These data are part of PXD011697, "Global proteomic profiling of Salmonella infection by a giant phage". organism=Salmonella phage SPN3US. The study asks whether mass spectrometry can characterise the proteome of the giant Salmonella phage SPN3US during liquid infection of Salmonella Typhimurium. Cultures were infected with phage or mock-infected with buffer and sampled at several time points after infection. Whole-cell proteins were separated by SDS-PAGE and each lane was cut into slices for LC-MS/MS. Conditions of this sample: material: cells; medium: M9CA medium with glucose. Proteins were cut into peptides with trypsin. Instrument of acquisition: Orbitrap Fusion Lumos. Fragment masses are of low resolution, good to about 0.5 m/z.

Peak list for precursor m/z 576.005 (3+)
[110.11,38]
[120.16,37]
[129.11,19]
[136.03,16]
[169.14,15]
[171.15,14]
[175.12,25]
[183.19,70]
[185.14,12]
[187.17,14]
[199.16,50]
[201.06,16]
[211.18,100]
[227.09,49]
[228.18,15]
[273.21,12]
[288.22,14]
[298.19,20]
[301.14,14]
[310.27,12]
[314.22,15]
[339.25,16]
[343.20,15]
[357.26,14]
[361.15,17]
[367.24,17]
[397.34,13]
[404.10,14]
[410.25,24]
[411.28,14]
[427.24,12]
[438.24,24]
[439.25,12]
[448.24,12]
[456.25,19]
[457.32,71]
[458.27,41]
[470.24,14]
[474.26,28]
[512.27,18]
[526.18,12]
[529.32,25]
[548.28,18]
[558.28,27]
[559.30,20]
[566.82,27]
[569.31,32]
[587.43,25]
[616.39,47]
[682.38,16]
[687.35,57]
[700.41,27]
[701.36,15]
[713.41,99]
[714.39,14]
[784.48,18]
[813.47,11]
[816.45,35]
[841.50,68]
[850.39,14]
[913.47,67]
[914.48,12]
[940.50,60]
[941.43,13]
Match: IIC[Carbamidomethyl]TVLLPEASAGLLR, 0.99
PTMs: carbamidomethylation on C3
Calculated mass: 1724.9859 Da
Share of listed intensity explained: 37%
Bonds covered: 11 of 15
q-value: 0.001
Precursor neutral mass: 1724.993 Da
Order not fixed by the main ion series: C3-V5, G13-L14
Assigned peaks: 175.12 y1 | 288.22 y2 | 458.27 y4 | 529.32 y5 | 616.39 y6 | 687.35 y7 | 816.45 y8 | 913.47 y9 | 457.32 y9(2+) | 227.09 b2 | 587.43 b5 | 700.41 b6 | 813.47 b7 | 456.25 b8(2+) | 512.27 y5-NH3 | 470.24 b4-H2O | 682.38 b6-H2O | 199.16 a2 | 701.36 b6 M+1 | 914.48 y9 M+1